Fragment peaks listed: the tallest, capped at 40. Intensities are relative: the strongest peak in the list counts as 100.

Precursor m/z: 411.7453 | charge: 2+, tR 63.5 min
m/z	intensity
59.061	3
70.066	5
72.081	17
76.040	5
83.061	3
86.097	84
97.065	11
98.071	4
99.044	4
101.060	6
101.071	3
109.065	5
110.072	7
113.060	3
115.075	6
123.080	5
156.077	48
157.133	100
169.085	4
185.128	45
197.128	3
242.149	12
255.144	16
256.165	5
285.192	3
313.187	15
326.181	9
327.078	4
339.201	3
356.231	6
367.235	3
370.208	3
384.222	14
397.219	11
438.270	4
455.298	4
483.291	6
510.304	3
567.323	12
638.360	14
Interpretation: ALAGLAAVH
Confidence: 99%
Not ruled out: n/a
Modified residues: none | Explained intensity: 77% | Bond coverage: 7 of 8 | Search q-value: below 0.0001 | Order not fixed by the main ion series: A1-L2
Peaks accounted for: a2 (157.13) | imm(L/I) (86.10) | y1 (156.08) | b2 (185.13) | imm(V) (72.08) | y2 (255.14) | b4 (313.19) | y7 (638.36) | int LAG (242.15) | y6 (567.32) | y4 (397.22) | y3 (326.18) | imm(H) (110.07) | b3 (256.17) | a4 (285.19) | y5 (510.30)

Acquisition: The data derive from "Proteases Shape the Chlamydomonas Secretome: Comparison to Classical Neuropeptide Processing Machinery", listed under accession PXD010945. The sample under study is from Chlamydomonas reinhardtii. Sample details: material: soluble secretome of mating gametes; extract: SDS-PAGE gel slice, tryptic digest. The protease here was trypsin. These spectra were measured on Orbitrap Fusion.